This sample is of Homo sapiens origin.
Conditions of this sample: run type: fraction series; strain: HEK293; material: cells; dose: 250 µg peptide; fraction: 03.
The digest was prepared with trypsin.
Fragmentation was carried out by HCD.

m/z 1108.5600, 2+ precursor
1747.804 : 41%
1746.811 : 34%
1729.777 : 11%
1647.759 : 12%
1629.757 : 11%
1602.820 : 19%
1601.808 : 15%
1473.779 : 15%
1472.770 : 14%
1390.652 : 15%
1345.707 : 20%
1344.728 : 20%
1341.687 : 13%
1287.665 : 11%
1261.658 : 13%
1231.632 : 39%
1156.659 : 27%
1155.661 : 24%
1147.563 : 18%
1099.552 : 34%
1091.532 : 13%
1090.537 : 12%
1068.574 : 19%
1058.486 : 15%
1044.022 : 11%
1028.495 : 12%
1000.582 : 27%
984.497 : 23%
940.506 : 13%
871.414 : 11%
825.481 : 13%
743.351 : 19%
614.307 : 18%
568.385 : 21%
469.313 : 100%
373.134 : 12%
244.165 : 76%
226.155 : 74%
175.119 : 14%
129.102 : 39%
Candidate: KNEELEQLYQDQEVPKPK isolated at M+1
Confidence: fairly confident, 90%
Modifications: none
Calculated mass: 2214.1168 Da
Organism: Homo sapiens
Observed mass: 2215.105 Da (M+1 peak)
Residues whose order the peaks leave open: N2-L5, Q12-E13, P15-K16, P17-K18
Interpreted peaks:
1747.804 : 41% (b14 iso1)
1746.811 : 34% (b14)
1729.777 : 11% (b14-NH3)
1647.759 : 12% (b13)
1629.757 : 11% (b13-H2O)
1602.820 : 19% (y13 iso1)
1601.808 : 15% (y13)
1473.779 : 15% (y12 iso1)
1472.770 : 14% (y12)
1390.652 : 15% (b11)
1345.707 : 20% (?)
1344.728 : 20% (y11)
1341.687 : 13% (?)
1287.665 : 11% (?)
1261.658 : 13% (?)
1231.632 : 39% (y10)
1156.659 : 27% (?)
1155.661 : 24% (?)
1147.563 : 18% (b9)
1099.552 : 34% (precursor-NH3²⁺)
1091.532 : 13% (?)
1090.537 : 12% (?)
1068.574 : 19% (y9)
1058.486 : 15% (?)
1044.022 : 11% (y17²⁺)
1028.495 : 12% (?)
1000.582 : 27% (?)
984.497 : 23% (b8)
940.506 : 13% (y8)
871.414 : 11% (b7)
825.481 : 13% (y7)
743.351 : 19% (b6)
614.307 : 18% (b5)
568.385 : 21% (y5)
469.313 : 100% (y4)
373.134 : 12% (NEE internal)
244.165 : 76% (y2)
226.155 : 74% (y2-H2O)
175.119 : 14% (?)
129.102 : 39% (y1-H2O)